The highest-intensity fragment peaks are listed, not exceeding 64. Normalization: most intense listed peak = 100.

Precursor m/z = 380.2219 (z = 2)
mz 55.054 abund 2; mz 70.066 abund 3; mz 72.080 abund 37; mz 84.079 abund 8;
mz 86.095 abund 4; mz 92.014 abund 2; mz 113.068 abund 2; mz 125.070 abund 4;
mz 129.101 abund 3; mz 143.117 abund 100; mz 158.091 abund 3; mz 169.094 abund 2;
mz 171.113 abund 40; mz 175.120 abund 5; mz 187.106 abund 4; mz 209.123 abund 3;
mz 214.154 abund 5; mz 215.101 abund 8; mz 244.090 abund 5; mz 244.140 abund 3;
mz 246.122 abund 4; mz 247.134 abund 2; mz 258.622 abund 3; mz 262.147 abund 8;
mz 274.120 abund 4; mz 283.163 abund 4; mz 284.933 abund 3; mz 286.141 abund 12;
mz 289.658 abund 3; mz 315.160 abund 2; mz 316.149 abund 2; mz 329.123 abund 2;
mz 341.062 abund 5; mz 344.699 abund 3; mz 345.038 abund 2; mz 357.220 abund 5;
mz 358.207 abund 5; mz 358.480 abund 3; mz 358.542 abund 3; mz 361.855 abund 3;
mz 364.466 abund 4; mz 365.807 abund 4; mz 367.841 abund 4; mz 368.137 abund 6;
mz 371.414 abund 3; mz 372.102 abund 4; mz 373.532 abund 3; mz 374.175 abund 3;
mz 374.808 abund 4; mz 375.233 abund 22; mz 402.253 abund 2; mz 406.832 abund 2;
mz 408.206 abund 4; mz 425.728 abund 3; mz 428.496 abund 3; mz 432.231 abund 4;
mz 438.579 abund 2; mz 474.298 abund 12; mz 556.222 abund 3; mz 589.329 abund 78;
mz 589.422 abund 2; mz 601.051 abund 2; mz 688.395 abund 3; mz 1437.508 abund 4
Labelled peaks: 143.12 = a2; 589.33 = y5; 171.11 = b2; 72.08 = imm(V); 375.23 = y3; 286.14 = b3; 474.30 = y4; 215.10 = int. VD; 262.15 = y2; 358.21 = y3-NH3; 357.22 = y3-H2O; 175.12 = y1; 86.10 = imm(L/I); 187.11 = int. VD-CO; 158.09 = y1-NH3; 688.40 = y6; 244.14 = y2-H2O; 344.70 = y6^2
Assignment: AVDVLSR, confident, 99%
Elemental formula: C32H58N10O11
Precursor mass error: +0.8 ppm
Intensity explained: 70%
Backbone bonds with an ion: 6 of 6
Species: Haloferax mediterranei
Residues the ladder does not order: none

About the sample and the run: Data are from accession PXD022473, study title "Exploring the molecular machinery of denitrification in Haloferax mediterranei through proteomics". Sample from Haloferax mediterranei ATCC 33500. Conditions of this sample: strain: R-4 (ATCC 33500); material: membrane fraction (detergent micelles); genotype: wild type; treatment: anaerobic with 50 mM nitrate (denitrifying); time: 6 days anaerobic incubation; medium: 20% salt water with 0.5% yeast extract; extract: Triton X-100 solubilised membrane proteins; method: reversed-phase peptide LC, positive ESI QTOF, Auto MS/MS. Enzyme used for proteolysis: trypsin. Fragmentation | CID.